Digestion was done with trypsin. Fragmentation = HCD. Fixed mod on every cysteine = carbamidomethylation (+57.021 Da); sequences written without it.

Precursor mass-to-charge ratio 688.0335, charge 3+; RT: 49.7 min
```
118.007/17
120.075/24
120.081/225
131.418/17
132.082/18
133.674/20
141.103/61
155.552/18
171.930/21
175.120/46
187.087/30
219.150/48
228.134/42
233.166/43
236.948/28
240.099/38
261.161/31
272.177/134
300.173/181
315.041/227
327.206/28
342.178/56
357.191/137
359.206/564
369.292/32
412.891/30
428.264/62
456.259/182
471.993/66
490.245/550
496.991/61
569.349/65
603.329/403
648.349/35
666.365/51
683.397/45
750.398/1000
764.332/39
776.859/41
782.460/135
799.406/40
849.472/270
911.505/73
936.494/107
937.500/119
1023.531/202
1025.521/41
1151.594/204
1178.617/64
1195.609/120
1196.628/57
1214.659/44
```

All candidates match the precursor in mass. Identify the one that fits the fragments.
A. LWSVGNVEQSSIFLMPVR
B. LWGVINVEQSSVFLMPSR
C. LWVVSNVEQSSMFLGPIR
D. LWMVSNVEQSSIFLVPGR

Result: B, LWGVINVEQSSVFLMPSR. Matched b and y ions: 2 for A, 16 for B, 2 for C and 4 for D.

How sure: confident, 99%
Peak labels: 120.08 -> imm. F, 175.12 -> y1+, 228.13 -> internal IN, 233.17 -> internal FL-CO, 261.16 -> internal FL, 272.18 -> a2+, 300.17 -> b2+, 327.21 -> internal VIN, 342.18 -> y3-NH3+, 357.19 -> b3+, 359.21 -> y3+, 456.26 -> b4+, 490.25 -> y4+, 569.35 -> b5+, 603.33 -> y5+, 666.37 -> b6-NH3+, 683.40 -> b6+, 750.40 -> y6+, 782.46 -> b7+, 849.47 -> y7+, 911.51 -> b8+, 936.49 -> y8+, 937.50 -> y8+ iso1, 1023.53 -> y9+, 1151.59 -> y10+, 1195.61 -> b11-H2O+